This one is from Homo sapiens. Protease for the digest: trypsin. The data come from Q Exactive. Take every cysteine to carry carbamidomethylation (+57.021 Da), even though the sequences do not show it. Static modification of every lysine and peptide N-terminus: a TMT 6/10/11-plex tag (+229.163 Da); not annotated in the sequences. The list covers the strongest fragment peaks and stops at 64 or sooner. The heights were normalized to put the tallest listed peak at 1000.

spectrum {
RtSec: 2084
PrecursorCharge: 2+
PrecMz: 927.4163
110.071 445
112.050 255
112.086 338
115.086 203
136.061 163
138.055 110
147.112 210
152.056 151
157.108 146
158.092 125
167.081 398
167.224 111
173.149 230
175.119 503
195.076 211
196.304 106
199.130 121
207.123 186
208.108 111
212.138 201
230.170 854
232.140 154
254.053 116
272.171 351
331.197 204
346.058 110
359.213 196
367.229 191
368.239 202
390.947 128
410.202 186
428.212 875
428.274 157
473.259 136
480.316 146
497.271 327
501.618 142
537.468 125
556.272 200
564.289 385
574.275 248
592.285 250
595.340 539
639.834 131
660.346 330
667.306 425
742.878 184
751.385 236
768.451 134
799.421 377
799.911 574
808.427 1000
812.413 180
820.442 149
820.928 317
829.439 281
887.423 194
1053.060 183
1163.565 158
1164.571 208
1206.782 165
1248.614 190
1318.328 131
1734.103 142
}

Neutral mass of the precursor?
By the relation M = (m/z − 1.00728) × 2, M is 1852.818 Da.

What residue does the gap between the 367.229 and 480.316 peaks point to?
The spacing of 113.087 matches leucine or isoleucine (L/I), whose residue mass is 113.084.

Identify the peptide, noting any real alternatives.
- HLDRS(ph)PES(ph)DRPR (0.99)

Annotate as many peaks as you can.
imm H 110.07
imm R-NH3 112.09
y1-H2O 157.11
y1-NH3 158.09
y1 175.12
cleaved tag 230.17
y2 272.17
b1 367.23
y3 428.27
b2 480.32
b3 595.34

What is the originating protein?
RNA-binding protein 15 (RBM15, Q96T37), residues 652 to 663.

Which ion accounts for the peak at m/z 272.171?
The identity of the m/z 272.171 peak is y2: the last 2 residues (PR), charge 1+.